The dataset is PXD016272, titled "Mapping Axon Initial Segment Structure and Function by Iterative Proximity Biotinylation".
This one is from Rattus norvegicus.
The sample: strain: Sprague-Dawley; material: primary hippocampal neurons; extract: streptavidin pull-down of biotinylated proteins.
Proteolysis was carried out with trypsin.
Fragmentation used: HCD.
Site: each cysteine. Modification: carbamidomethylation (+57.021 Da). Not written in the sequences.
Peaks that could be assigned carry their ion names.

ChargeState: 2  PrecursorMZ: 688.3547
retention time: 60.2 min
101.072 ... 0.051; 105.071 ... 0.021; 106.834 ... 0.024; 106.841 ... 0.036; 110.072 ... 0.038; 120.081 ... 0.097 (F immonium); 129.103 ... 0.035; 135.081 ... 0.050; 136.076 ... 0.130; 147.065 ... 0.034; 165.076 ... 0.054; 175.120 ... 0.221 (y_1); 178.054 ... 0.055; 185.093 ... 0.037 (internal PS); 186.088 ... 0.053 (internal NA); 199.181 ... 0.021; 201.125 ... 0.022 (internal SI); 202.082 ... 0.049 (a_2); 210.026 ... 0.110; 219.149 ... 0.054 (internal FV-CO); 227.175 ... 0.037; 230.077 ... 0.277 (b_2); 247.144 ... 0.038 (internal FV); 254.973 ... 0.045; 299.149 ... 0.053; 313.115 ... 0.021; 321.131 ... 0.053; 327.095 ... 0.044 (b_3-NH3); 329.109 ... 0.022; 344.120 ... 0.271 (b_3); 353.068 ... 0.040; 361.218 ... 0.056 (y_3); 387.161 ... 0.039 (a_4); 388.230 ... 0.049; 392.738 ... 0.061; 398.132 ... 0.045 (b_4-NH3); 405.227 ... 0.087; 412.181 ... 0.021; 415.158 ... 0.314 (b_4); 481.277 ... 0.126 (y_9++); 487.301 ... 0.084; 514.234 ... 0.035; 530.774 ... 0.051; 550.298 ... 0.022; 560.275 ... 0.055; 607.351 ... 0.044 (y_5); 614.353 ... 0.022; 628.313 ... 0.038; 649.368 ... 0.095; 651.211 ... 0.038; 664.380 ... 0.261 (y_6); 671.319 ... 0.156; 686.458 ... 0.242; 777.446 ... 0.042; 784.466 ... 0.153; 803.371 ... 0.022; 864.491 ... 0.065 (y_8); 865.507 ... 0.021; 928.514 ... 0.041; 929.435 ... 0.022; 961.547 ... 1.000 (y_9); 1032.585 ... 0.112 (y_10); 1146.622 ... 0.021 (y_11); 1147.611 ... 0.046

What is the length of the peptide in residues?
The peptide has 13 residues.

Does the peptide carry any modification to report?
No, none.

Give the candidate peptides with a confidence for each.
NDNAPSIGFVSVR
Confidence: 0.99
Other contenders: none close